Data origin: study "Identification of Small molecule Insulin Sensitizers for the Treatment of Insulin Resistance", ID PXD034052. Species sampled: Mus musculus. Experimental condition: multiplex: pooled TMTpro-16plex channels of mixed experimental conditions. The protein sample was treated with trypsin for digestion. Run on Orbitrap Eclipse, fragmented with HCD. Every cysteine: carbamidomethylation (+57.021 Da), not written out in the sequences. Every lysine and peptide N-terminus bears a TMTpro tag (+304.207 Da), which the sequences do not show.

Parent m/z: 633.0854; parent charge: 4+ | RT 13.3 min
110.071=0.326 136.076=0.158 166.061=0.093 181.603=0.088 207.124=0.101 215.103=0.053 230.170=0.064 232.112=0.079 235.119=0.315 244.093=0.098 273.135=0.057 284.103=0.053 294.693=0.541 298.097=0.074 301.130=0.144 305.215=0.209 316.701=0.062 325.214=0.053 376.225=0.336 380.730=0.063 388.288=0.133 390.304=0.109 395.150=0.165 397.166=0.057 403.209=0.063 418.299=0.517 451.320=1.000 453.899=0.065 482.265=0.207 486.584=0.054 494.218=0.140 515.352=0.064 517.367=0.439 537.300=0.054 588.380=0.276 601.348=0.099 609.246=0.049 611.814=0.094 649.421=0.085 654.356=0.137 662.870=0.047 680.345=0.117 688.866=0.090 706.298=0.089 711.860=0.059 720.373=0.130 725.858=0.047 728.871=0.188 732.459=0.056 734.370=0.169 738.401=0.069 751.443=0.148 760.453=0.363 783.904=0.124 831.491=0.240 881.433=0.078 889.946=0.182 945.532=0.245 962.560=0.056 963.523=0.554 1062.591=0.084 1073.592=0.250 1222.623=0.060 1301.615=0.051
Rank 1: IVDQANQPHCVPDYHK
Confidence: 0.99
PTMs: only the fixed ones
Calculated mass: 2528.3091 Da
Error: +1.3 ppm
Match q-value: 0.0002
Protein: Zyxin (Zyx, Q62523)
Position in protein: 475-490
Precursor neutral mass: 2528.312 Da
Peptide ends: one end was not made by the enzyme
Ion assignments: y1+ = 451.320; y5+ = 963.523; y2++ = 294.693; b1+ = 418.299; b2+ = 517.367; b4+ = 760.453; y3++ = 376.225; immonium H = 110.071; internal-PH = 235.119; y2+ = 588.380; b7+ = 1073.592; b6+ = 945.532; b5+ = 831.491; cleaved tag = 305.215; y5++ = 482.265; y9++ = 728.871; b13++ = 889.946; b10++ = 734.370; internal-PHC = 395.150; immonium Y = 136.076; y3+ = 751.443; internal-YH = 301.130; internal-PHCV = 494.218; b9++ = 654.356; b11++ = 783.904; y8++ = 680.345; a1+ = 390.304; internal-PH-CO = 207.124; internal-DQ = 244.093; y7++ = 611.814; internal-PHCVPD = 706.298; y6+ = 1062.591; b13-NH3++ = 881.433; internal-HC = 298.097; y8+++ = 453.899; y7+ = 1222.623; internal-HCV = 397.166; internal-YH-CO = 273.135; a4+ = 732.459; internal-VD = 215.103; b10-NH3++ = 725.858